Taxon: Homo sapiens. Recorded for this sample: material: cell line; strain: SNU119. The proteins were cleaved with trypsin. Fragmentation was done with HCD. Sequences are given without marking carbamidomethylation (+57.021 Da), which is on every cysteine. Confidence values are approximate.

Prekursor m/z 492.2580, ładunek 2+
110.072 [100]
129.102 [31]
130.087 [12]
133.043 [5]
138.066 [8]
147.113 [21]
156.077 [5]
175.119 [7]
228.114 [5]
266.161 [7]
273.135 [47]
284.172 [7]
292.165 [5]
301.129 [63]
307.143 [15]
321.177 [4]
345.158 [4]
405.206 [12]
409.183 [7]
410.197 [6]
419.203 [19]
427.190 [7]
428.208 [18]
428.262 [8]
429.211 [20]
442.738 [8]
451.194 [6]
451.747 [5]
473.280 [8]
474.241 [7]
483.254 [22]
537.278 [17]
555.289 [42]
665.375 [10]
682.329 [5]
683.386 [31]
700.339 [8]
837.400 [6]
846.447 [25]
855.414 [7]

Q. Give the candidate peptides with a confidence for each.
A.
- HYKPSSHK (almost certain, 99%)

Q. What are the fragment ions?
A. 110.072 = immonium H | 301.129 = b(2) | 273.135 = a(2) | 555.289 = y(5) | 129.102 = y(1)-18 | 683.386 = y(6) | 846.447 = y(7) | 483.254 = precursor-18^2+ | 147.113 = y(1) | 419.203 = b(7)^2+ | 537.278 = y(5)-18 | 130.087 = y(1)-17 | 665.375 = y(6)-18 | 700.339 = b(6) | 284.172 = y(2) | 266.161 = y(2)-18 | 409.183 = int. PSSH | 410.197 = b(7)-18^2+ | 837.400 = b(7) | 292.165 = int. YK | 682.329 = b(6)-18

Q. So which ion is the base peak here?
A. That's immonium H at m/z 110.072, in other words the immonium ion of histidine.

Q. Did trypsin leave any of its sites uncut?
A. None present.